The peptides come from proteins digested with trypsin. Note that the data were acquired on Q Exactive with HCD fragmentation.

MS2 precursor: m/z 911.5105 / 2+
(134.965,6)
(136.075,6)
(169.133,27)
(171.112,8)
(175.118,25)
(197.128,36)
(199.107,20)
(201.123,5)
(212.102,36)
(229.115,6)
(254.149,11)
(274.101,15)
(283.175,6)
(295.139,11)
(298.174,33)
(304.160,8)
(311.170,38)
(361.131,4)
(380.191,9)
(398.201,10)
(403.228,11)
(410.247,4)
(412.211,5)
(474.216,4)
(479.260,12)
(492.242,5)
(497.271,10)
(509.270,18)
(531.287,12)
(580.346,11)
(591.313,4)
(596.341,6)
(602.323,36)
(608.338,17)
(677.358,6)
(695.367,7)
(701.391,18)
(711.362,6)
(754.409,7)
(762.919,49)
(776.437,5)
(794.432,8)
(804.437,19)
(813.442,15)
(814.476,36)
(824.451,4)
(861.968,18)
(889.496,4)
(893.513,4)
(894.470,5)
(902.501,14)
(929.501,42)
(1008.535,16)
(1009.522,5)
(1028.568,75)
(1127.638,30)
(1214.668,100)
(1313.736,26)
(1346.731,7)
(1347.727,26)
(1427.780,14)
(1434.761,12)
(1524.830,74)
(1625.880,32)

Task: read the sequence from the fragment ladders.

A neutral mass of 1821.006 Da follows from the precursor at m/z 911.5105 with charge 2+.

We read the y series from the C-terminus, starting from water plus a proton (19.018):
y1 175.118: +156.100 = R
y2 304.160: +129.042 = E
y3 403.228: +99.068 = V
y4 531.287: +128.059 = Q
y5 602.323: +71.036 = A
y6 701.391: +99.068 = V
y7 814.476: +113.085 = L/I
y8 929.501: +115.025 = D
y9 1028.568: +99.067 = V
y10 1127.638: +99.070 = V
y11 1214.668: +87.030 = S
y12 1313.736: +99.068 = V
y13 1427.780: +114.044 = N
y14 1524.830: +97.050 = P
y15 1625.880: +101.050 = T
MH+ - last y ion: 196.13 = a gap that fits P + V (order open)

b series from the N-terminal end, starting value H+ (1.007):
b2 197.128: +196.121 = a gap that fits P + V (order open)
b3 298.174: +101.046 = T
b5 509.270: +211.096 = a gap that fits N + P (order open)
b6 608.338: +99.068 = V
b7 695.367: +87.029 = S
b8 794.432: +99.065 = V
b9 893.513: +99.081 = V
b10 1008.535: +115.022 = D

From these steps alone: [196.121 Da]TPNVSVVDLVAQVER. Leu and Ile weigh the same, so both are written L.

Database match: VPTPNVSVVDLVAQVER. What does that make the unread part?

196.121 Da is VP, whose residues add up to 196.121.
The peptide's calculated mass is 1821.000 Da.

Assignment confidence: confident
Marked peaks:
  175.118 y1
  304.160 y2
  403.228 y3
  531.287 y4
  602.323 y5
  701.391 y6
  814.476 y7
  929.501 y8
  1028.568 y9
  1127.638 y10
  1214.668 y11
  1313.736 y12
  1427.780 y13
  1524.830 y14
  762.919 y14²⁺
  1625.880 y15
  813.442 y15²⁺
  861.968 y16²⁺
  197.128 b2
  298.174 b3
  509.270 b5
  608.338 b6
  695.367 b7
  794.432 b8
  893.513 b9
  1008.535 b10
  754.409 y14-NH3²⁺
  804.437 y15-H2O²⁺
  492.242 b5-NH3
  591.313 b6-NH3
  677.358 b7-H2O
  169.133 a2
  580.346 a6
  902.501 parent-H2O²⁺
  171.112 internal VA
  199.107 internal PT
  201.123 internal DL-CO
  212.102 internal PN
  229.115 internal DL
  311.170 internal PNV
  398.201 internal PNVS
  497.271 internal PNVSV
  596.341 internal PNVSVV